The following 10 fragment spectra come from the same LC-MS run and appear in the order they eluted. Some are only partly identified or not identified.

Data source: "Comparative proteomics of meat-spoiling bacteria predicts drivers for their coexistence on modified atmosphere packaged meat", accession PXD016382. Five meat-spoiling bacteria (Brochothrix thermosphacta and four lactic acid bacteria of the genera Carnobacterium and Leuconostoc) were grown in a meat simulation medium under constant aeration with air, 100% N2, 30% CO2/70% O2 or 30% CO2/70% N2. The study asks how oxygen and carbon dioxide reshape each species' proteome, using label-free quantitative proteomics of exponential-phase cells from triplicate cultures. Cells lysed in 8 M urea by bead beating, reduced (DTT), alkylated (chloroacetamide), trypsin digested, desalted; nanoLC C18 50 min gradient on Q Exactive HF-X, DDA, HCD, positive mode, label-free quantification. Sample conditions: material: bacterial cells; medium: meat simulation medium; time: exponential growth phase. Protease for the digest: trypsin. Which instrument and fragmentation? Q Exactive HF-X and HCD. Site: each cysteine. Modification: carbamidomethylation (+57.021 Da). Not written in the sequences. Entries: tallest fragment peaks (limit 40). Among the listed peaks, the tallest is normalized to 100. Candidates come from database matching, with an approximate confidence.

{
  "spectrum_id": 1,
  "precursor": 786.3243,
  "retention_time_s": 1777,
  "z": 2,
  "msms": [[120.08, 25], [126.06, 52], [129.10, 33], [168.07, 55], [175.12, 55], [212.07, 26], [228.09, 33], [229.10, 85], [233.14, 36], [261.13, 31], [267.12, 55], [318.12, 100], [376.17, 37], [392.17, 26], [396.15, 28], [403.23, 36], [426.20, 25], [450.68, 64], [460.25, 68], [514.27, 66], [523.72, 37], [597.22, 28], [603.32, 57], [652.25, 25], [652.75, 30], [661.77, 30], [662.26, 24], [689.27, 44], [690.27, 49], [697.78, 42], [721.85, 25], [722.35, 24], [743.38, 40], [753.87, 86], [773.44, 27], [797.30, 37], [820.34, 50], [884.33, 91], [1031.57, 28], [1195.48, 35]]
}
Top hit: unidentified

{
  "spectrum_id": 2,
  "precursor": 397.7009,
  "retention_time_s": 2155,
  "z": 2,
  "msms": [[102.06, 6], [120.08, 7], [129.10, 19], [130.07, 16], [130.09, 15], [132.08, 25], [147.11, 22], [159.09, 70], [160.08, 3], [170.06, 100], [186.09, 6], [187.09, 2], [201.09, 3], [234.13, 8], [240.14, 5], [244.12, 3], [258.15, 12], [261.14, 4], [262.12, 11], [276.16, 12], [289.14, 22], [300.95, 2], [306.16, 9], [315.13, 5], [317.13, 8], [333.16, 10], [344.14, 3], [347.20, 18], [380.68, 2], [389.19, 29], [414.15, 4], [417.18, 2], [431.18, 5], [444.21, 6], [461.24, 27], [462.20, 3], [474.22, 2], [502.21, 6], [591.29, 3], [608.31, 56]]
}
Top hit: no reliable match

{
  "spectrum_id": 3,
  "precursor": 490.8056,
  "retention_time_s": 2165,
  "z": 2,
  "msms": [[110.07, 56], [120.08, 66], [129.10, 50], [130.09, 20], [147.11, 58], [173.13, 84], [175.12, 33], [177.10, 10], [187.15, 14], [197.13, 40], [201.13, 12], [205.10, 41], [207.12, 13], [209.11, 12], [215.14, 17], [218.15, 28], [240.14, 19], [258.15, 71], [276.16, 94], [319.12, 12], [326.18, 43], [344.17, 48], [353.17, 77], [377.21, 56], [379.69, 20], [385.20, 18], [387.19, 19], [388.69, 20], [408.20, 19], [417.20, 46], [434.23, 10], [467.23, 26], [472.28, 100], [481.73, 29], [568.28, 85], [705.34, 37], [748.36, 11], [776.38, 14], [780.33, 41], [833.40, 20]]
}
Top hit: unknown

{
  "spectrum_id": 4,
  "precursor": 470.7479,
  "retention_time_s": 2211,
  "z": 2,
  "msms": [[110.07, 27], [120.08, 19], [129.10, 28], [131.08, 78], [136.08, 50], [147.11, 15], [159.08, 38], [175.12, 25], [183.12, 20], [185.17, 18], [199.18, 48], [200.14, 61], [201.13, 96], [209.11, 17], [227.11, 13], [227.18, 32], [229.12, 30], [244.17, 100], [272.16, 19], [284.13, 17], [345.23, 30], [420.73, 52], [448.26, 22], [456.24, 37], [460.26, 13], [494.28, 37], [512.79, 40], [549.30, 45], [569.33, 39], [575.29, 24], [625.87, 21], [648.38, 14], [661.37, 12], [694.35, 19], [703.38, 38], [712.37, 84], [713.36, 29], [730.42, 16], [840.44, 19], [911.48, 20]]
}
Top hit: DLYTSVSR (80%)
What each peak is: 136.08 (imm Y) | 175.12 (y1) | 201.13 (a2) | 229.12 (b2) | 448.26 (y4) | 549.30 (y5) | 694.35 (y6-H2O) | 712.37 (y6)

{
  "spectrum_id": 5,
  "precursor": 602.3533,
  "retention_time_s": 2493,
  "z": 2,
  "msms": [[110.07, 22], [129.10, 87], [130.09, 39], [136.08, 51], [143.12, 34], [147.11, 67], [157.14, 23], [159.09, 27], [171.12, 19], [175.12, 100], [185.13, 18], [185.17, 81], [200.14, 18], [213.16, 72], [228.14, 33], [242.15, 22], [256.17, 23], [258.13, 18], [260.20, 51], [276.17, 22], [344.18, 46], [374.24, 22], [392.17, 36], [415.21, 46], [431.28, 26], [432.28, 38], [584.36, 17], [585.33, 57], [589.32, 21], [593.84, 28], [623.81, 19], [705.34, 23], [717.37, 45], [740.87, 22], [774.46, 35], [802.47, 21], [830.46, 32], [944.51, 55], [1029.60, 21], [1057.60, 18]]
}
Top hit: RVGFEQINLK (90%)
What each peak is: 129.10 (y1-H2O) | 130.09 (y1-NH3) | 147.11 (y1) | 260.20 (y2) | 374.24 (y3) | 589.32 (b5) | 593.84 (parent-NH3++) | 717.37 (b6) | 802.47 (a7) | 830.46 (b7) | 944.51 (b8) | 1029.60 (y9-H2O) | 1057.60 (b9)

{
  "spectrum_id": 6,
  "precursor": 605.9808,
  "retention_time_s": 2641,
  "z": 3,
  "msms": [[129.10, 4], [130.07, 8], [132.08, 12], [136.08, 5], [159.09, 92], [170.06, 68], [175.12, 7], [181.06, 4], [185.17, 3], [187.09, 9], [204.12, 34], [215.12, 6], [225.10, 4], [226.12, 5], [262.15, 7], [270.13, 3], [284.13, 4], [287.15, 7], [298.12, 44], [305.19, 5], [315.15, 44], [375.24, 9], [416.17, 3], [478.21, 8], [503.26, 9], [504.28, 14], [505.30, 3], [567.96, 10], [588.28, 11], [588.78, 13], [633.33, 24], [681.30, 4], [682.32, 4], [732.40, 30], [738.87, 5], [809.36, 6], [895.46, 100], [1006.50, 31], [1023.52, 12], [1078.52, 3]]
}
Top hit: no confident match

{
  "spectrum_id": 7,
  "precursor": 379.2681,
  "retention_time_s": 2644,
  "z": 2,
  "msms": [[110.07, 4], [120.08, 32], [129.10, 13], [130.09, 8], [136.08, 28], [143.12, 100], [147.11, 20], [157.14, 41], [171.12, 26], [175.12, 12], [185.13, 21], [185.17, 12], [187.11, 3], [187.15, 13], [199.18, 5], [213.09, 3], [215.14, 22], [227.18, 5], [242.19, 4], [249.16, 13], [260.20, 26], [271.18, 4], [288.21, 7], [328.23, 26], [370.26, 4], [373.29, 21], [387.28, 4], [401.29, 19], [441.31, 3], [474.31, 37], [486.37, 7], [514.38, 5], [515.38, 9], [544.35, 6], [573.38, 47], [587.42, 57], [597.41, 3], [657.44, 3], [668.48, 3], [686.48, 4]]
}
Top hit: AVTIILK (95%)
What each peak is: 129.10 (y1-H2O) | 130.09 (y1-NH3) | 143.12 (a2) | 147.11 (y1) | 171.12 (b2) | 187.15 (TI-CO internal) | 199.18 (II-CO internal) | 215.14 (TI internal) | 227.18 (II internal) | 242.19 (y2-H2O) | 260.20 (y2) | 328.23 (TII internal) | 370.26 (parent-H2O++) | 373.29 (y3) | 441.31 (TIIL internal) | 486.37 (y4) | 587.42 (y5) | 668.48 (y6-H2O) | 686.48 (y6)

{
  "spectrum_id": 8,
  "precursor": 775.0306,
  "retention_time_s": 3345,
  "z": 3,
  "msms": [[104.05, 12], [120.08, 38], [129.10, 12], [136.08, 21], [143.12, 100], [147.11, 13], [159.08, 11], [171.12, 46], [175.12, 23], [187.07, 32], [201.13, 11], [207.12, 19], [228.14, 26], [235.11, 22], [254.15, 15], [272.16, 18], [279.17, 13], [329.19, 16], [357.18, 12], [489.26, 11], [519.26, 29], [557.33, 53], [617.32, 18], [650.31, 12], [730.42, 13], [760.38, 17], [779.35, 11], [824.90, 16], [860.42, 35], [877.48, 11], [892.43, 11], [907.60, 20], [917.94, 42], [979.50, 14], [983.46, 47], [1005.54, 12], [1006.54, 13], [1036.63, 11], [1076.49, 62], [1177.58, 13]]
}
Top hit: no reliable match

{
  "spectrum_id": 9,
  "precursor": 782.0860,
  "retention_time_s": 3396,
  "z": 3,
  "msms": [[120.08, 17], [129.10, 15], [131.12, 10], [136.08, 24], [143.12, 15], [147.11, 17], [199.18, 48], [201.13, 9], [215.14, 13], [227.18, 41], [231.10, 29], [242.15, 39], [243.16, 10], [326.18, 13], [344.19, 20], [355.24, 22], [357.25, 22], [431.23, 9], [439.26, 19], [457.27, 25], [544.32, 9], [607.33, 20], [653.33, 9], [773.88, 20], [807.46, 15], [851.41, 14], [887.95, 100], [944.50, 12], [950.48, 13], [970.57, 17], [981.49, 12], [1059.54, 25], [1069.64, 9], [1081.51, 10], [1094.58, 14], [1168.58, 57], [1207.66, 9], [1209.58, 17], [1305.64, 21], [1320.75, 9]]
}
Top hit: ILTEIPTASIHPFSLEAYGER (90%)
What each peak is: 120.08 (imm F) | 136.08 (imm Y) | 199.18 (a2) | 201.13 (SI internal) | 215.14 (LT internal) | 227.18 (b2) | 231.10 (TE internal) | 326.18 (LTE-H2O internal) | 344.19 (LTE internal) | 439.26 (b4-H2O) | 457.27 (b4) | 607.33 (PTASIH internal) | 653.33 (y11++) | 887.95 (y16++) | 944.50 (y17++) | 1059.54 (y19++) | 1168.58 (y10) | 1305.64 (y11)

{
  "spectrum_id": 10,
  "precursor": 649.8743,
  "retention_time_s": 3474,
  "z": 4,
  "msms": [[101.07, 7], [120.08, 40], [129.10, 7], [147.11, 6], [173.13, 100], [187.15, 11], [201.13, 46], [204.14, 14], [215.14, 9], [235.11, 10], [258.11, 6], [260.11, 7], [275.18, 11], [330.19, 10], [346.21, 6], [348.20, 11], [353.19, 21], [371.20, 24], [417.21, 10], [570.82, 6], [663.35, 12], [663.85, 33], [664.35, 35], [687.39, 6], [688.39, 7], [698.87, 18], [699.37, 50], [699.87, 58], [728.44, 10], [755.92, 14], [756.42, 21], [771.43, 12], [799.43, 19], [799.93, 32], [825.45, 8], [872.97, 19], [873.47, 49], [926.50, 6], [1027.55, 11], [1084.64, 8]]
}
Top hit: unknown